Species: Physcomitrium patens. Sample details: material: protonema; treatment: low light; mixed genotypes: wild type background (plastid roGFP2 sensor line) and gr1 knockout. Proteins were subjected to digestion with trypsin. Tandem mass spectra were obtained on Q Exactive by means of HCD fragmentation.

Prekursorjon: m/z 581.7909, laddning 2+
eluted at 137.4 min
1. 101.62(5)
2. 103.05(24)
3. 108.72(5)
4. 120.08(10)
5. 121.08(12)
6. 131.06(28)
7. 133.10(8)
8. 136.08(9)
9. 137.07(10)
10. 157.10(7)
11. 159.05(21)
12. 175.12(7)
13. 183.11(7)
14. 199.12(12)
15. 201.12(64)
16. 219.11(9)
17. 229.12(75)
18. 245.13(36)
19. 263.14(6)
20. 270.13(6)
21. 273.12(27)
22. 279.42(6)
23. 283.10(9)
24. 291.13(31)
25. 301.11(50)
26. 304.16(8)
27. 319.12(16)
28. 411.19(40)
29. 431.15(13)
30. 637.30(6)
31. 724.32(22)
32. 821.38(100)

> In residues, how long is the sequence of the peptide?
10 amino acid residues.

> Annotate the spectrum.
- 175.12: y1
- 304.16: y2
- 637.30: y5
- 724.32: y6
- 821.38: y7
- 411.19: y7^2
- 229.12: b2
- 201.12: a2
- 120.08: imm. F

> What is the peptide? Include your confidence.
DLLPSGFEER
P(correct): 99%

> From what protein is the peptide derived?
Glycosyltransferase (LOC112291519, A0A2K1JHW0), residues 358 to 367.

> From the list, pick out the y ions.
y1, y2, y5, y6 and y7.